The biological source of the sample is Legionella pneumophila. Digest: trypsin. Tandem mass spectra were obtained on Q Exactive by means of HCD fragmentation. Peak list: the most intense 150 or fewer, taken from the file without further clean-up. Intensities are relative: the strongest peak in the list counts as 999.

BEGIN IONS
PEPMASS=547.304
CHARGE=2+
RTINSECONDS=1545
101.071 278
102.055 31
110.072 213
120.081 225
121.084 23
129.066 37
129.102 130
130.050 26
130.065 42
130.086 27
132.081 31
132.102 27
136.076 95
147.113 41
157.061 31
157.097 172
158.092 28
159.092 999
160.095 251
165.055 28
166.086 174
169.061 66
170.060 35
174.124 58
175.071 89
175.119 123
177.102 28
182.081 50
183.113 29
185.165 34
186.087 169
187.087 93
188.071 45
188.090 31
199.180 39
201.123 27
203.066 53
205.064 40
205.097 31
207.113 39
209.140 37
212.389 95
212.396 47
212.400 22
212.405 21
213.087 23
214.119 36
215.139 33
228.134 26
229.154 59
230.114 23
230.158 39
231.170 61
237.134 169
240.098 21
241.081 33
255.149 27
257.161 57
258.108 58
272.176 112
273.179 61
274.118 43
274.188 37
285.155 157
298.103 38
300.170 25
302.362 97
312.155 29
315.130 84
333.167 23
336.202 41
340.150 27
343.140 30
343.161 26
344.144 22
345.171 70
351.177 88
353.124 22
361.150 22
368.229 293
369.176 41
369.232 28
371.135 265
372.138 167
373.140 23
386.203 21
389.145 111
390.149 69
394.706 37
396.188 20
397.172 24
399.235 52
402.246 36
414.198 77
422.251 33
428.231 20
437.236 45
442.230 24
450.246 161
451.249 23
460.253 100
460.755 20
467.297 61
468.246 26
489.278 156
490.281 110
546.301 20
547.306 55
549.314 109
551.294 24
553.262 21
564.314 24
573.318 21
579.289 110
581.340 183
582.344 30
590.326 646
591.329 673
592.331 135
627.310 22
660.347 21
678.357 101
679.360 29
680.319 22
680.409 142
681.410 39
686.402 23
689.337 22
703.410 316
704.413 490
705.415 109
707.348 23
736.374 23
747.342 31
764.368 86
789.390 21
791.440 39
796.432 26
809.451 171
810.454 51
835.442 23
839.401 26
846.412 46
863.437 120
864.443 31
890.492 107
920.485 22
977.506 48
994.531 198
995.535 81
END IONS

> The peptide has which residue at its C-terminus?
Leucine or isoleucine, L/I.

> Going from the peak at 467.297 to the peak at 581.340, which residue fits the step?
Taking the difference yields 114.043, in agreement with asparagine (N), residue mass 114.043.

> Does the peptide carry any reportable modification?
No.

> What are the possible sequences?
VGQEVNVHVL [confident, 99%]

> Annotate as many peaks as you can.
y3 368.23 | Imm-Q 101.07 | Imm-H 110.07 | y9 994.53 | y5 581.34 | b2 157.10 | y7 809.45 | internal-VNVH 450.25 | b3 285.16 | y6 680.41 | a2 129.10 | b8 863.44 | y8-H2O 2+ 460.25 | internal-NVH 351.18 | internal-GQE 315.13 | y9 M+1 995.54 | b4 414.20 | y2 231.17 | y4 467.30 | a3 257.16 | precursor 2+ 547.31 | y7 M+1 810.45 | y9-NH3 977.51 | b8-NH3 846.41 | internal-VHV 336.20 | y6 M+1 681.41 | y7-H2O 791.44 | Imm-E 102.06 | b8 M+1 864.44 | y5 M+1 582.34 | y3 M+1 369.23 | y1 132.10 | internal-EVN 343.16 | b4-NH3 397.17 | y5-NH3 564.31 | internal-EVNV 442.23 | internal-VNVH M+1 451.25 | a8 835.44 | b6 627.31 | y8-NH3 920.49 | a4 386.20 | b4-H2O 396.19 | y8-H2O 2+ M+1 460.76

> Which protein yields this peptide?
Chemiosmotic efflux system protein B (czcB_2, A0A378K7S6), residues 178 to 187 (other genes whose proteins hold it: 2).

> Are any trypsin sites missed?
None present.

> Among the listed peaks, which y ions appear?
y1, y2, y3, y4, y5, y6, y7 and y9.